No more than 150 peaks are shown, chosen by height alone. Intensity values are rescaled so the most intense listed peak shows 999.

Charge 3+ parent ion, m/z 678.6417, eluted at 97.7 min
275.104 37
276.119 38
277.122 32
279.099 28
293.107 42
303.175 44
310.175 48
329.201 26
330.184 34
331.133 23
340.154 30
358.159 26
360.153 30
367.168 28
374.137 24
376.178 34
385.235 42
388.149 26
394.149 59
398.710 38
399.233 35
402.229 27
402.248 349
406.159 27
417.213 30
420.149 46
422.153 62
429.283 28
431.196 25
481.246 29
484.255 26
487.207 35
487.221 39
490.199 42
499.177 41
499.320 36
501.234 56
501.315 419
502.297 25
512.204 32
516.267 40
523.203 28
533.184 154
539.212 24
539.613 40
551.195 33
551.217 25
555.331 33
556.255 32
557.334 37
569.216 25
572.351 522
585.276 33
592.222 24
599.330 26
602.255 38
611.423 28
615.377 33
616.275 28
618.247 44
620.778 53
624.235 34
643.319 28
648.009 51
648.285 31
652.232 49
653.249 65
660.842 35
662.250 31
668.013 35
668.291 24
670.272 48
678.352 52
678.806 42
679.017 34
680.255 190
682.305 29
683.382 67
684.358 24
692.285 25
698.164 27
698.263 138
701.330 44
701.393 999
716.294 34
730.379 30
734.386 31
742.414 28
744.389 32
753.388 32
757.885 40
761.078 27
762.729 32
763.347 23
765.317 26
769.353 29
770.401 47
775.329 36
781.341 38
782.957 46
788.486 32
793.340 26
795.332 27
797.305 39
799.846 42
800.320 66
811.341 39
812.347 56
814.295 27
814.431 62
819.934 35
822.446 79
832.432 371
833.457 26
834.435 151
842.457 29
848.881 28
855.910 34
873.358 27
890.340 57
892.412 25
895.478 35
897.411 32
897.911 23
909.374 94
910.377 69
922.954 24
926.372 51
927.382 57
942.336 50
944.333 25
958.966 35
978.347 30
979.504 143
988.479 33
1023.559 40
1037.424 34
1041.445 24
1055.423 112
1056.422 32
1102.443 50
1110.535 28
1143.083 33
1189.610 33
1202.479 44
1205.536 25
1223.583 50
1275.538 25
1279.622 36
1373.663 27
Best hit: EYEEFLDEFMEAVVQR
P(correct): 99%
Calculated monoisotopic mass: 2032.9088 Da | Precursor error: -2.7 ppm | Bond coverage: 13 of 15 | Observed mass: 2032.903 Da | Order not fixed by the main ion series: E1-Y2, Q15-R16
Peak identities: {"275.104": "b2-H2O", "293.107": "b2", "303.175": "y2", "358.159": "internal-LDE", "388.149": "internal-EEF-H2O", "402.248": "y3", "406.159": "internal-EEF", "422.153": "b3", "431.196": "internal-MEAV", "481.246": "y8-H2O(2+)", "501.315": "y4", "523.203": "a4", "533.184": "b4-H2O", "551.195": "b4", "555.331": "y5-NH3", "572.351": "y5", "670.272": "a5", "680.255": "b5-H2O", "683.382": "y6-H2O", "684.358": "y6-NH3", "698.263": "b5", "701.393": "y6", "793.340": "b6-H2O", "811.341": "b6", "814.431": "y7-H2O", "832.432": "y7", "926.372": "b7", "927.382": "b7 isotope", "979.504": "y8", "1037.424": "b8-H2O", "1055.423": "b8", "1056.422": "b8 isotope", "1202.479": "b9", "1205.536": "y10-H2O", "1223.583": "y10"}

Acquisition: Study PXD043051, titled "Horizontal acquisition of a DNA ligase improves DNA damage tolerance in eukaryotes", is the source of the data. The origin of the sample is Adineta vaga. Proteolysis: trypsin. Which instrument? timsTOF Pro.